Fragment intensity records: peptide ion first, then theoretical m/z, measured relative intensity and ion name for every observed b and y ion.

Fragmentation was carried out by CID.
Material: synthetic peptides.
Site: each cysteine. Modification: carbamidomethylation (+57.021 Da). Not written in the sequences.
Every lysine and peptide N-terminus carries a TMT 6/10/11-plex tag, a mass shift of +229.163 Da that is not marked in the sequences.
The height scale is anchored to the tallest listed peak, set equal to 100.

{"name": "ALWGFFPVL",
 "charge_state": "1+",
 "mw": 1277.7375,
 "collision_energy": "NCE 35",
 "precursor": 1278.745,
 "mz_array": [414.291,600.371,657.392,804.461,865.461,951.529,978.545,1048.582,1147.650],
 "intensity_array": [5,10,14,48,3,100,2,3,25],
 "label": ["b2","b3","b4","b5","y7","b6","y8","b7","b8"]}

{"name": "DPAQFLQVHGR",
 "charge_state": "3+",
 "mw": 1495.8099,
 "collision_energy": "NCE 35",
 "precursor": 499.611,
 "mz_array": [175.119,185.103,232.140,234.638,298.667,345.197,355.209,369.199,428.743,442.250,468.268,492.772,513.287,576.817,596.326,633.346,641.346,661.856,709.410,788.414,856.479,901.498,1029.557,1128.625],
 "intensity_array": [3,5,16,6,6,16,20,54,23,15,59,2,31,21,100,15,92,6,30,56,16,9,4,4],
 "label": ["y1","y3(2+)","y2","y4(2+)","y5(2+)","b1","y6(2+)","y3","y7(2+)","b2","y4","y8(2+)","b3","y10(2+)","y5","b9(2+)","b4","b10(2+)","y6","b5","y7","b6","b7","b8"]}

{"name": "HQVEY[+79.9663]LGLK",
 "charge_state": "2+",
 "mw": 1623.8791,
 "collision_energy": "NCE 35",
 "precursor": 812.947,
 "mz_array": [362.203,367.229,376.276,483.718,489.360,495.288,540.260,546.381,568.771,594.356,629.836,659.465,723.399,902.495,966.428,1031.538,1079.512,1130.606,1136.534,1249.618,1258.665],
 "intensity_array": [2,52,99,2,32,82,3,68,3,61,4,42,58,57,32,23,45,100,44,82,2],
 "label": ["b4(2+)","b1","y1","b5(2+)","y2","b2","b6(2+)","y3","b7(2+)","b3","y8(2+)","y4","b4","y5","b5","y6","b6","y7","b7","b8","y8"]}

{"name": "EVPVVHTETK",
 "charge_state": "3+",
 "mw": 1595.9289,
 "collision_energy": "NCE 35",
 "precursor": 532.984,
 "mz_array": [239.165,303.687,354.210,359.213,376.276,422.740,445.768,458.281,472.274,477.323,496.292,521.808,555.334,560.814,570.335,606.366,611.337,619.869,654.402,707.414,753.471,844.473,890.530],
 "intensity_array": [3,2,4,5,39,40,65,13,13,48,63,8,5,27,6,45,19,15,29,84,100,8,6],
 "label": ["y2(2+)","y3(2+)","y4(2+)","b1","y1","y5(2+)","b6(2+)","b2","y6(2+)","y2","b7(2+)","y7(2+)","b3","b8(2+)","y8(2+)","y3","b9(2+)","y9(2+)","b4","y4","b5","y5","b6"]}

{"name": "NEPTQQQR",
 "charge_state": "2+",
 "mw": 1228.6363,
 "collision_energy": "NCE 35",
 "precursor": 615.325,
 "mz_array": [175.119,303.178,344.213,431.236,443.723,473.256,559.295,570.308,671.356,757.395,799.415,886.438,927.473,1055.532],
 "intensity_array": [2,2,20,4,2,90,4,6,20,100,23,17,13,19],
 "label": ["y1","y2","b1","y3","y7(2+)","b2","y4","b3","b4","y6","b5","y7","b6","b7"]}

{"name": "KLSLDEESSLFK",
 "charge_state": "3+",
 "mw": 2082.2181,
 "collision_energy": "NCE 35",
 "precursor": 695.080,
 "mz_array": [294.218,350.760,376.276,394.276,450.818,508.331,523.344,572.853,587.428,636.428,637.374,680.890,700.512,723.460,724.406,780.948,787.544,810.492,854.482,900.628,939.535,1015.655,1068.578,1144.698,1183.604,1273.740,1296.688,1383.720,1496.805],
 "intensity_array": [3,5,21,12,7,100,70,41,3,28,79,35,2,28,50,37,2,34,19,1,11,5,29,2,5,2,1,1,1],
 "label": ["b1(2+)","b2(2+)","y1","b3(2+)","b4(2+)","b5(2+)","y2","b6(2+)","b1","y3","b7(2+)","b8(2+)","b2","y4","b9(2+)","b10(2+)","b3","y5","b11(2+)","b4","y6","b5","y7","b6","y8","b7","y9","y10","y11"]}

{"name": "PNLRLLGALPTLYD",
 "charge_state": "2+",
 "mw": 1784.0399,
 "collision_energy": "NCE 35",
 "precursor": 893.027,
 "mz_array": [297.108,410.192,441.266,497.324,511.240,532.843,554.350,589.385,608.293,637.911,688.435,710.451,721.377,729.919,744.977,792.414,823.535,826.508,849.435,936.619,962.519,993.641,1064.678,1177.762,1231.704,1344.789,1375.862,1488.946],
 "intensity_array": [1,2,2,2,1,10,3,28,23,16,75,5,9,1,100,7,5,67,9,11,2,5,18,83,4,1,5,5],
 "label": ["y2","y3","b2","b7(2+)","y4","b8(2+)","b3","b9(2+)","y5","b10(2+)","b11(2+)","b4","y6","y13(2+)","b12(2+)","y7","b5","b13(2+)","y8","b6","y9","b7","b8","b9","y11","y12","b11","b12"]}

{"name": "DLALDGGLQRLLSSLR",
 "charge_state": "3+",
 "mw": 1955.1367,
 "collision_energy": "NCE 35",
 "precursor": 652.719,
 "mz_array": [345.197,458.281,462.267,529.318,575.351,600.365,634.862,642.402,688.435,691.404,714.420,747.946,749.939,757.429,791.462,806.481,834.978,871.472,891.520,984.556],
 "intensity_array": [4,2,3,6,3,100,4,3,4,2,1,4,3,37,3,9,7,4,6,2],
 "label": ["b1","b2","y4","b3","y5","y11(2+)","b10(2+)","b4","y6","b11(2+)","y13(2+)","b12(2+)","y14(2+)","b5","b13(2+)","y15(2+)","b14(2+)","b7","b15(2+)","b8"]}

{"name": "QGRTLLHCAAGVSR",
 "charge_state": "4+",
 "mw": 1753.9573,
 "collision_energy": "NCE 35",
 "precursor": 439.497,
 "mz_array": [175.119,245.143,262.151,286.179,336.703,345.880,361.219,361.862,393.245,395.545,399.224,415.250,418.241,422.903,429.206,446.582,447.579,449.787,465.589,466.586,485.748,489.278,498.612,518.317,527.622,542.290,560.315,571.351,592.814,598.332,633.851,669.369,697.880,720.346,898.567],
 "intensity_array": [3,2,5,3,4,20,29,4,38,1,94,6,69,100,29,9,2,25,9,3,2,66,3,77,4,3,33,2,2,7,3,1,4,7,1],
 "label": ["y1","y5(2+)","y2","b3(2+)","b4(2+)","b7(3+)","y3","y10(3+)","b5(2+)","y11(3+)","b8(3+)","b2","y4","b9(3+)","y8(2+)","b10(3+)","y12(3+)","b6(2+)","b11(3+)","y13(3+)","y9(2+)","y5","b12(3+)","b7(2+)","b13(3+)","y10(2+)","y6","b3","y11(2+)","b8(2+)","b9(2+)","b10(2+)","b11(2+)","y7","b6"]}

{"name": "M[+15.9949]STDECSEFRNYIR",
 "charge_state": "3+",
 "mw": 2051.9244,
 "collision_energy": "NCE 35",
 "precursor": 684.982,
 "mz_array": [434.743,622.796,687.317,838.870,883.372,939.914],
 "intensity_array": [100,67,67,33,33,100],
 "label": ["y6(2+)","y9(2+)","y10(2+)","y13(2+)","b12(2+)","b13(2+)"]}